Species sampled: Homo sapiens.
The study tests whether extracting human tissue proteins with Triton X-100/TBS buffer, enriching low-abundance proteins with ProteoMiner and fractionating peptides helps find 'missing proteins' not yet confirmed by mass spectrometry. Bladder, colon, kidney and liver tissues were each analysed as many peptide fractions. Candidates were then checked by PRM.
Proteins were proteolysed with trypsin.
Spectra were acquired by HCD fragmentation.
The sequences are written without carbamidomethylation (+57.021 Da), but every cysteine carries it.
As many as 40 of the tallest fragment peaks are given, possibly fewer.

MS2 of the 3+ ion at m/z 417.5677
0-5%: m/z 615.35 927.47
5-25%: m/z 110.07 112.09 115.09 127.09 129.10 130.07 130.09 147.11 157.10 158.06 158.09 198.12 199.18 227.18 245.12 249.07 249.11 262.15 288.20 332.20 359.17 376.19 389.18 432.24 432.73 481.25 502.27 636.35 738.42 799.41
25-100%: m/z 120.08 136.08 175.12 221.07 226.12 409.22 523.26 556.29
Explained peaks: imm F at 120.08, y4 at 523.26, y1 at 175.12, int(PQ) at 226.12, imm Y at 136.08, int(PQY) at 389.18, a2 at 199.18, y2-NH3 at 245.12, y6 at 799.41, y2 at 262.15, y1-NH3 at 158.09, y3 at 376.19, y5 at 636.35, imm R-NH3 at 112.09, int(LPQY) at 502.27, int(PQ-CO) at 198.12, b2 at 227.18, y3-NH3 at 359.17, y7 at 927.47, b5 at 615.35
Peptide: ILPQYIFNSR
Confidence: confident
Lower-ranked matches: none found
Modifications: none | Molecular formula: C59H91N15O15 | Species: Homo sapiens | Neutral mass: 1249.681 Da